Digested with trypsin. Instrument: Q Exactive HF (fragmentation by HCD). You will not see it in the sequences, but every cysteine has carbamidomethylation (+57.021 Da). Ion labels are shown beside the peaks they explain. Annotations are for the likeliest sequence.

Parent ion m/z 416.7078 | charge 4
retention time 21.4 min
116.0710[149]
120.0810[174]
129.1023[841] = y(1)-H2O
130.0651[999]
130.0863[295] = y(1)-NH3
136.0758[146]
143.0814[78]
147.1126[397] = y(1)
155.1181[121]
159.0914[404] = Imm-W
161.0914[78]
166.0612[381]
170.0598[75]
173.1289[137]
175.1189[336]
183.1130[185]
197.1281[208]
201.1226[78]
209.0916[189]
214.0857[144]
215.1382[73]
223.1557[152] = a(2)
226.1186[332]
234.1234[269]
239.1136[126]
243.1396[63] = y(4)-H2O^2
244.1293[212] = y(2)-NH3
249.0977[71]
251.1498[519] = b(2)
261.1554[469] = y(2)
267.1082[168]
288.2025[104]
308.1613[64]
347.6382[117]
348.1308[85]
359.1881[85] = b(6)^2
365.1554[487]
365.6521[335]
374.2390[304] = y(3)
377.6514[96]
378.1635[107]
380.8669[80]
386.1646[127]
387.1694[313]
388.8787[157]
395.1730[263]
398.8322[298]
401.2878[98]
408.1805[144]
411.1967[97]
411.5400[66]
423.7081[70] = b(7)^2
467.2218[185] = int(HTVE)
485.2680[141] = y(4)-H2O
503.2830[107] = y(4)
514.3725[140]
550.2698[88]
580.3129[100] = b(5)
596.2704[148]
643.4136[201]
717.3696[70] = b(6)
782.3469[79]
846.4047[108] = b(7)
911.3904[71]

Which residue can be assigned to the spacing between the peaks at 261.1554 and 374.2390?
With a residue mass of 113.0841, leucine or isoleucine (L/I) matches the gap of 113.0836.

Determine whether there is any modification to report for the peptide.
Modifications to report: none.

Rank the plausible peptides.
IHTVEHEWEELNK 99%